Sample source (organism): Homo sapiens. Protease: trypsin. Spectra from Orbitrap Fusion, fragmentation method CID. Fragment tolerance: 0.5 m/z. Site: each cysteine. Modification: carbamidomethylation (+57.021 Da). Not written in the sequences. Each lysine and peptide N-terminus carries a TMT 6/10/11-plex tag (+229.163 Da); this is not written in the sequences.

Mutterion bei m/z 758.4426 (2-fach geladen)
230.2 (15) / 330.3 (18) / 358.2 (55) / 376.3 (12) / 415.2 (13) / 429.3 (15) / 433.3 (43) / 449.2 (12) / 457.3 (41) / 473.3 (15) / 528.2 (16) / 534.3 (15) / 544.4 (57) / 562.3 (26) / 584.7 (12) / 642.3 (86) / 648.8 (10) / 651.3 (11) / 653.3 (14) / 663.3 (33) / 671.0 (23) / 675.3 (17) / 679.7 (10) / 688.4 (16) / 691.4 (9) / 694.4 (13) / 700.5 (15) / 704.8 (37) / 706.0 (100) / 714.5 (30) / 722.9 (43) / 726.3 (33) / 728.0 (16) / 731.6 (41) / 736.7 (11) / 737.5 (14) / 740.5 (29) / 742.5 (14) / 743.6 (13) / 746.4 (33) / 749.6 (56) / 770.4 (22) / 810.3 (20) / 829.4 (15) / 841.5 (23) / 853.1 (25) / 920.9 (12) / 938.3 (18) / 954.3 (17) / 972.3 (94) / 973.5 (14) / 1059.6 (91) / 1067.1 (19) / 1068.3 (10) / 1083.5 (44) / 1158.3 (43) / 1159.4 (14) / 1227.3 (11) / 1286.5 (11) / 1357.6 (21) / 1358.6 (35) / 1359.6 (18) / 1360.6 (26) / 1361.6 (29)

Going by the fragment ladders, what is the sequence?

Converting the precursor at m/z 758.4426 (2+) to neutral mass gives 1514.871 Da.

y ladder as read from the C-terminus, with water plus a proton (19.018) as the base:
y1 376.3: +357.3 = K(+229.16)
y2 433.3: +57.0 = G
y3 562.3: +129.0 = E
y4 675.3: +113.0 = L/I
y5 746.4: +71.1 = A
y(n) 1059.6: +313.2 = an unresolved gap
From the last y ion up to MH+: 456.3 = tentatively A + R, or L/I + N, or Q + V, after taking off the terminal +229.16, order unknown

The b series goes from the N-terminus, and its starting value is a proton (1.007):
b1 358.2: +357.2 = Q with the terminal +229.16
b2 457.3: +99.1 = V
b3 544.4: +87.1 = S
b5 770.4: +226.0 = tentatively E + P, or L/I + L/I, order unknown
b6 841.5: +71.1 = A
b8 1083.5: +242.0 = tentatively E + L/I, or N + Q, order unknown
The last b ion falls 414.4 short of MH+ minus water, which corresponds to tentatively G + K(+229.16), order unknown

Result: QVS<226.0>ALEGK, incomplete where a mass is shown. Any L could be I.

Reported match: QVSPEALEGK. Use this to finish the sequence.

Gap 226.0 -> PE (226.095)
Calculated mass 1514.871 Da; observed 1514.871 Da.

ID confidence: 0.99
Peak annotations: 376.3 [y1] | 433.3 [y2] | 562.3 [y3] | 675.3 [y4] | 746.4 [y5] | 1059.6 [y8] | 358.2 [b1] | 457.3 [b2] | 544.4 [b3] | 770.4 [b5] | 841.5 [b6] | 1083.5 [b8] | 415.2 [y2-H2O] | 330.3 [a1] | 429.3 [a2] | 749.6 [prec-H2O^2]